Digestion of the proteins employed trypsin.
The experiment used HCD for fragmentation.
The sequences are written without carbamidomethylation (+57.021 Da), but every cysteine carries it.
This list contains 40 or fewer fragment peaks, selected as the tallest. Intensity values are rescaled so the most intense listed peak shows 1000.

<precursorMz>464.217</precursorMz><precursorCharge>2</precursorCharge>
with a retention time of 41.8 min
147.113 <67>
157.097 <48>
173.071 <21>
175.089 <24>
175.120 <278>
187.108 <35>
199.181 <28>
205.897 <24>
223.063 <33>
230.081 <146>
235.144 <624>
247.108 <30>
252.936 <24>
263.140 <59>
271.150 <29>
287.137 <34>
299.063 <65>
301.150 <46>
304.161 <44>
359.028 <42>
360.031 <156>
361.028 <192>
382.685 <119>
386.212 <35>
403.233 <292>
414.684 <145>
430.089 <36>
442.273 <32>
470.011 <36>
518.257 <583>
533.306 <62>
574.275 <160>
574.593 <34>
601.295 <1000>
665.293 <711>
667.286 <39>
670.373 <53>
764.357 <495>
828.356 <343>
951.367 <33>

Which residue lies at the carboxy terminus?
Arginine, R.

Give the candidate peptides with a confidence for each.
1) VYM[Oxidation]DVER, 99%

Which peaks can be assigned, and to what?
175.120 y1+, 235.144 a2+, 263.140 b2+, 287.137 y2-NH3+, 304.161 y2+, 382.685 y6-CH4SO++, 403.233 y3+, 414.684 y6++, 518.257 y4+, 601.295 y5-CH4SO+, 665.293 y5+, 764.357 y6-CH4SO+, 828.356 y6+

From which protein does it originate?
Phosphoenolpyruvate synthase (B9G79_03615, A0A1Z3N5G4, Bdellovibrio bacteriovorus), residues 489 to 495.

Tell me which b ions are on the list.
b2.